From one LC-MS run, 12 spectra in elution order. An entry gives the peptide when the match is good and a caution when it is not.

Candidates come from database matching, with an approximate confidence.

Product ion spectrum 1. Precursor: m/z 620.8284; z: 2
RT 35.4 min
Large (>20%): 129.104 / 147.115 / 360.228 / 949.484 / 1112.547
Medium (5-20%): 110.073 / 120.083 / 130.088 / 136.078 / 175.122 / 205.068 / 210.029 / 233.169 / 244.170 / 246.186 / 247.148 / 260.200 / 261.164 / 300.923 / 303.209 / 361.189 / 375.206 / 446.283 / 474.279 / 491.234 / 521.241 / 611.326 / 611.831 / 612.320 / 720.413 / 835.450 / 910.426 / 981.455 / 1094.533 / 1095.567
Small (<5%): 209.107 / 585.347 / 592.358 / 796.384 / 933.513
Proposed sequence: KYNDQFNALK (0.99)
Ion assignments:
y1-H2O	129.104
y1	147.115
y8	949.484
y9	1112.547
y1-NH3	130.088
parent-NH3²⁺	612.320
Y immonium	136.078
y2	260.200
b8	981.455
F immonium	120.083
b8²⁺	491.234
y6	720.413
b4	521.241
b9	1094.533
y7	835.450
b7	910.426
y5	592.358

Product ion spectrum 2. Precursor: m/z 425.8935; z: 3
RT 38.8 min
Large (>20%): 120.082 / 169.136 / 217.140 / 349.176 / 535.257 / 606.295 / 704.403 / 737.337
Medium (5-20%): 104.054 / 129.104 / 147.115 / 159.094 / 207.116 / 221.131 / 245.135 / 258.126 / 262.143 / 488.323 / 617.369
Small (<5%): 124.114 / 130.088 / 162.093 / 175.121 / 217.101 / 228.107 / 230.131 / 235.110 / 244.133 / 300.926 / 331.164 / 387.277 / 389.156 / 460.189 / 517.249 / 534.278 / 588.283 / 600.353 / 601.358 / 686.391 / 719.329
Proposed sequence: TTHLAAFMQQK (0.60)
Ion assignments:
F immonium	120.082
y1	147.115
y1-H2O	129.104
M immonium	104.054
y1-NH3	130.088
y4-NH3	517.249
y4	534.278

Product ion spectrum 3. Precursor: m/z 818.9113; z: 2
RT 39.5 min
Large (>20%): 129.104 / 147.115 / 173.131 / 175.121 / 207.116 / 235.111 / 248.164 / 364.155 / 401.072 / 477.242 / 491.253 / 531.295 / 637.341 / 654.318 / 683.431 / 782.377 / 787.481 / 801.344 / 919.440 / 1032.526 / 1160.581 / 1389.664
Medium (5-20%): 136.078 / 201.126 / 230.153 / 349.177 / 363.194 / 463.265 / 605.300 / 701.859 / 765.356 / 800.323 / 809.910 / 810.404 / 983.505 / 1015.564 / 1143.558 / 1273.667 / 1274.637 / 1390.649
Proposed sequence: AYELQIHQYGADTK (0.99)
Ion assignments:
y2	248.164
y8	919.440
b3	364.155
b2	235.111
a2	207.116
y9	1032.526
y11²⁺	637.341
y6	654.318
y1	147.115
b12	1389.664
b4	477.242
y1-H2O	129.104
y5	491.253
y10	1160.581
y7	782.377
parent-NH3²⁺	810.404
Y immonium	136.078
y12²⁺	701.859
b5	605.300
y10-NH3	1143.558
y7-NH3	765.356
b8	983.505
y3	363.194
y11	1273.667
y2-H2O	230.153
parent-H2O²⁺	809.910
b11	1274.637

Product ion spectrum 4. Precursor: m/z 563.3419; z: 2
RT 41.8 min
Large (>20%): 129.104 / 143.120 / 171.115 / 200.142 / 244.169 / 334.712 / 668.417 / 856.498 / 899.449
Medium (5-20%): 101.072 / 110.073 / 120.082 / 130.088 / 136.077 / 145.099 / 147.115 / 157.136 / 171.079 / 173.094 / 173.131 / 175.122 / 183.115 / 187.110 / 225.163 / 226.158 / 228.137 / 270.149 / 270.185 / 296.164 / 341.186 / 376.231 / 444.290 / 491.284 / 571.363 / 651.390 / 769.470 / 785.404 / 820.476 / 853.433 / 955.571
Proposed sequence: GIVSTPPVVTR (0.99)
Ion assignments:
y6	668.417
y8	856.498
a2	143.120
b2	171.115
y6²⁺	334.712
y7	769.470
y7-H2O²⁺	376.231
y5	571.363
b3	270.185
y9	955.571
y1	175.122
internal VS	187.110
internal TPP	296.164
y6-NH3	651.390

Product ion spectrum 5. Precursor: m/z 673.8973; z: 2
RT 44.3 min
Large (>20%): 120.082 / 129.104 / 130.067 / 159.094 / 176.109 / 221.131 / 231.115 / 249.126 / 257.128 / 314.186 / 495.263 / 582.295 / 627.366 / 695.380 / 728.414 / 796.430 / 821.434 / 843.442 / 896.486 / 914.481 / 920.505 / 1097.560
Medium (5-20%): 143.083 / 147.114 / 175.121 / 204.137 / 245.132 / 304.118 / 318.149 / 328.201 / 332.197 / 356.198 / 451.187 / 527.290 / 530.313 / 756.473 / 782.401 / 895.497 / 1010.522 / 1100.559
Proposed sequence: KSVFEPLQTGIK (0.60)
Ion assignments:
F immonium	120.082
y1-H2O	129.104
y7	756.473
y1	147.114

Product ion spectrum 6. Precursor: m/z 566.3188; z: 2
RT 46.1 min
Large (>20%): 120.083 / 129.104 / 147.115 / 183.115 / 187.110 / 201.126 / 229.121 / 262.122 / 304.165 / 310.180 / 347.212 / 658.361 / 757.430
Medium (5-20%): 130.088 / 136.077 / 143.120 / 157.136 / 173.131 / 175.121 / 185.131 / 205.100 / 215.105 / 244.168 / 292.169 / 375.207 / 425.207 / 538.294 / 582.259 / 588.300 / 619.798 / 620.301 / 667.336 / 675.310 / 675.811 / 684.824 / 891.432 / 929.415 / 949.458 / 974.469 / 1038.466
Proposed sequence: FGGIVPEVASR (0.99)
Ion assignments:
y6	658.361
a4	347.212
y7	757.430
b3	262.122
F immonium	120.083
b4	375.207
y1	175.121
b2	205.100
Probably co-isolated: LDVESLM(+15.99)SHELDYK, 3+, precursor 565.61. Ions: y1 147.115, b2 229.121, y2 310.180, y3 425.207, y4 538.294, y5 667.336, y7 891.432, y8 1038.466

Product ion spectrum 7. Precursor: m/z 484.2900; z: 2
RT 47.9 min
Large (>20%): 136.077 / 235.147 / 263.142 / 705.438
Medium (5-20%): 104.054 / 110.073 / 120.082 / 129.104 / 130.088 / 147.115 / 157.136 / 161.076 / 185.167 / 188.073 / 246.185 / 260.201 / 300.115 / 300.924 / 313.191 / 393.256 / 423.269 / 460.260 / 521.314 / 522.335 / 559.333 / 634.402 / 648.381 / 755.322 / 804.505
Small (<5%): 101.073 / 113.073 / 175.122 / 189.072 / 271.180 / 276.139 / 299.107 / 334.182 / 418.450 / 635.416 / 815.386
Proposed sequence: YVAIQFVK (0.99)
Ion assignments:
Y immonium	136.077
a2	235.147
y6	705.438
b2	263.142
y1	147.115
internal AIQ	313.191
F immonium	120.082
y1-H2O	129.104
internal AIQF	460.260
y7	804.505
y4	521.314
y1-NH3	130.088
y3	393.256
y5	634.402
y2	246.185
Q immonium	101.073
b3	334.182
internal QF	276.139

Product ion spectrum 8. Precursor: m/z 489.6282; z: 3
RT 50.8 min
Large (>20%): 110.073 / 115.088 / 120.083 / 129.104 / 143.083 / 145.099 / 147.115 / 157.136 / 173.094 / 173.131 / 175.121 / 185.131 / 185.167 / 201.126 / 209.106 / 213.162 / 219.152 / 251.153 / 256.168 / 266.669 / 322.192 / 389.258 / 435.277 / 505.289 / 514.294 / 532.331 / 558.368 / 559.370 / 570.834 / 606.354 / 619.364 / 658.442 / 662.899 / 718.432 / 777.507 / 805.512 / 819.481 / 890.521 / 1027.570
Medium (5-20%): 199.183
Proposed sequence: AALALHATVSPFIR (0.99)
Ion assignments:
a2	115.088
internal AT-CO	145.099
y8	890.521
y9²⁺	514.294
F immonium	120.083
y4	532.331
H immonium	110.073
internal TV-CO	173.131
y7	819.481
internal AT	173.094
b2	143.083
y5	619.364
y12²⁺	662.899
y3	435.277
y1	175.121
internal ALH	322.192
y6	718.432
internal HA	209.106
y4²⁺	266.669
internal AL-CO	157.136
internal LH	251.153
b3	256.168
y11²⁺	606.354
y9-H2O²⁺	505.289
internal AL	185.131
internal TV	201.126
y10²⁺	570.834

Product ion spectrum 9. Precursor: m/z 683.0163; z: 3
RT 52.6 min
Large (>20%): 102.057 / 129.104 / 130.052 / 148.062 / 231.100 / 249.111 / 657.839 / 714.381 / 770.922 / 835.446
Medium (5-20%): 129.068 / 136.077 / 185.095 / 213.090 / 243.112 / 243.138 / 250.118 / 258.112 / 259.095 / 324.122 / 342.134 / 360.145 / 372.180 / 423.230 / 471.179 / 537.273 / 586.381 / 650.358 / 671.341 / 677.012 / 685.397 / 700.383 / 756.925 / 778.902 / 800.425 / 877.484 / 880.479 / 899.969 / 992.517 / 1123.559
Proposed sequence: KLSNEIDKEAGEILEETE (0.90)
Ion assignments:
y1	148.062
y2	249.111
b13²⁺	714.381
E immonium	102.057
b12²⁺	657.839
b14²⁺	770.922
y1-H2O	130.052
y2-H2O	231.100
b15²⁺	835.446
b16²⁺	899.969
internal EI	243.138
b7	800.425
b6	685.397
y3-H2O	360.145
parent-H2O³⁺	677.012
internal EE	259.095
internal LEE	372.180
internal AG	129.068
internal EAG	258.112

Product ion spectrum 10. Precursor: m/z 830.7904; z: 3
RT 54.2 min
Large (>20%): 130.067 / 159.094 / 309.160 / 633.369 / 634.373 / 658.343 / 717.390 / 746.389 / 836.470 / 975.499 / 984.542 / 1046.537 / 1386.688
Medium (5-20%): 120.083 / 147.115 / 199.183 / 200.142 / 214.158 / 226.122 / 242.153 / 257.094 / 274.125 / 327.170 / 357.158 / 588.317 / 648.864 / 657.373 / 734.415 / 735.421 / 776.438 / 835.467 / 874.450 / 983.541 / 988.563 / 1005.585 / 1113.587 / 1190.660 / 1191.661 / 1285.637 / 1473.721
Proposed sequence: QLLELAHVTPQTLATQSANDALR (0.90)
Ion assignments:
y7	746.389
y9	975.499
y10	1046.537
internal TPQ-H2O	309.160
y8	874.450
b9-NH3	988.563
b9	1005.585
b12-H2O²⁺	657.373
a2	214.158
b2	242.153
internal TPQ	327.170
y5	588.317

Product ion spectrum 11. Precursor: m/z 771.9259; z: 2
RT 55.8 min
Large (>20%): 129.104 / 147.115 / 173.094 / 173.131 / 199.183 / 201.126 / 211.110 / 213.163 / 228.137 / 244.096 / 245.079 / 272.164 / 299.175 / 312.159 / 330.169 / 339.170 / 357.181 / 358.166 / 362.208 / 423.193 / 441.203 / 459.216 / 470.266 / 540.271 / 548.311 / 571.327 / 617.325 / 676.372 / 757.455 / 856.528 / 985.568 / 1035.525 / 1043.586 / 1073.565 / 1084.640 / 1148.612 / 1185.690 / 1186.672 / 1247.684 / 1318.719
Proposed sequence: EDLTVEVPDALTIK (0.99)
Ion assignments:
y7	757.455
y9	985.568
b4-H2O	441.203
b2	245.079
y10	1084.640
y8	856.528
y1	147.115
y11	1185.690
b3	358.166
b4	459.216
b5-H2O	540.271
internal VPD	312.159
a3	330.169
y1-H2O	129.104

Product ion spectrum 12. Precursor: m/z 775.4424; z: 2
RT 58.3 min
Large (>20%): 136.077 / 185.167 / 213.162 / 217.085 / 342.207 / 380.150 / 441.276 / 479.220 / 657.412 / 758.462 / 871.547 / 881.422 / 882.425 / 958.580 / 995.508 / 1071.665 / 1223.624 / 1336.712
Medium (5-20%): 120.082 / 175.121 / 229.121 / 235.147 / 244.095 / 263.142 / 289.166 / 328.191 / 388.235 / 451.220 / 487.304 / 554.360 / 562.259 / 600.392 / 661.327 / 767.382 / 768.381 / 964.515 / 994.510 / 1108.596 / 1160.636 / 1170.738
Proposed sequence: SEYVISITGLVVNR (0.99)
Ion assignments:
y9	958.580
b3	380.150
y7	758.462
y10	1071.665
b4	479.220
y6	657.412
Y immonium	136.077
b2	217.085
y8	871.547
y1	175.121
y11	1170.738
internal YV-CO	235.147
internal YV	263.142
y4	487.304
y3	388.235
b6-H2O	661.327
y2	289.166
y5	600.392
Probably co-isolated: VILDLINTSEFQR, 2+, precursor 774.44. Ions: b2 213.162, b4 441.276, b5 554.360, y6 767.382, y7 881.422, y8 994.510

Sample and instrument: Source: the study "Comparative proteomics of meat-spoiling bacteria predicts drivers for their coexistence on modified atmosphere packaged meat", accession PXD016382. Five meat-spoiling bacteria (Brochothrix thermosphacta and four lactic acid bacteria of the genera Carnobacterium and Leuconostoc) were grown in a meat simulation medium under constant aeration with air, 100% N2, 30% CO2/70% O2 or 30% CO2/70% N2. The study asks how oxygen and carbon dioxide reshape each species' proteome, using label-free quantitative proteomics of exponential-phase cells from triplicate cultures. Recorded for this sample: material: bacterial cells; medium: meat simulation medium; time: exponential growth phase. Enzymatic digestion was performed using trypsin. Fragmentation was carried out by HCD, with Q Exactive HF-X as the instrument.